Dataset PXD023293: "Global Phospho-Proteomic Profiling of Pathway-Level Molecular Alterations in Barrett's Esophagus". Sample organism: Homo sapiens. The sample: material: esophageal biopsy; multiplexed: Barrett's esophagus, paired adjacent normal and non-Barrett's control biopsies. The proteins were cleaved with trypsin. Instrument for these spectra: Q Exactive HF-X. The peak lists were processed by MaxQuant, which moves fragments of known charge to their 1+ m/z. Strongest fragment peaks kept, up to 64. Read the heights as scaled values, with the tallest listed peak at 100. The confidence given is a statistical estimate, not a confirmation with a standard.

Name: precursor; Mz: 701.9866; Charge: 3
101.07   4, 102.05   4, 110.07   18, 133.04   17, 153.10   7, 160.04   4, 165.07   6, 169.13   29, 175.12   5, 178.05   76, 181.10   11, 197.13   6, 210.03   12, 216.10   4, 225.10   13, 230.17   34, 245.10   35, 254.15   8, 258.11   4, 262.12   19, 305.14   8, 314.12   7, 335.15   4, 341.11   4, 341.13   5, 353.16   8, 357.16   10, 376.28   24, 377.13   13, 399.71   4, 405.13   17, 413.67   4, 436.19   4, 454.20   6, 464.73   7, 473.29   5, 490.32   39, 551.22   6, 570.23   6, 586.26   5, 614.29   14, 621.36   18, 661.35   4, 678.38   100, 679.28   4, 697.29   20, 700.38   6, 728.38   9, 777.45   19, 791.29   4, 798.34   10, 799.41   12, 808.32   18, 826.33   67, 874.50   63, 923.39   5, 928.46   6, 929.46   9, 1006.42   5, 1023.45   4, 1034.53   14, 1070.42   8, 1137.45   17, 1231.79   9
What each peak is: y4 (678.38) | b7 (826.33) | y6 (874.50) | y2 (490.32) | PM[Oxidation] internal (245.10) | whole tag (230.17) | PV-CO internal (169.13) | y1 (376.28) | b6 (697.29) | y5 (777.45) | b7-H2O (808.32) | y3 (621.36) | imm H (110.07) | imm C(cam) (133.04) | PM[Oxidation]C[Carbamidomethyl] internal (405.13) | y7 (1034.53) | b2 (225.10) | C[Carbamidomethyl]PV internal (357.16) | a7 (798.34) | b3 (353.16) | PVG internal (254.15) | b9 (1070.42) | PV internal (197.13) | b5-H2O (551.22) | b4 (454.20) | y2-NH3 (473.29) | b9-CH4SO (1006.42) | b8 (923.39) | imm E (102.05) | b6-H2O (679.28) | SQ internal (216.10) | b3-H2O (335.15) | b7^2 (413.67) | b4-H2O (436.19) | imm Q (101.07) | QE internal (258.11) | y4-NH3 (661.35)
Putative peptide: HSQTDQEPM[Oxidation]C[Carbamidomethyl]PVGMNK[TMT6plex] (confidence 0.95)
Mods: oxidation on M9, carbamidomethylation on C10 and a TMT 6/10/11-plex tag on K16
Matched intensity: 70%
Cleavages seen: 13 of 15
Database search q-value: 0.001
Protein: Collagen alpha-2(IV) chain (COL4A2, P08572)
Protein positions: 1495-1510
Neutral mass: 2102.938 Da
Order taken from the database: H1-S2, D5-Q6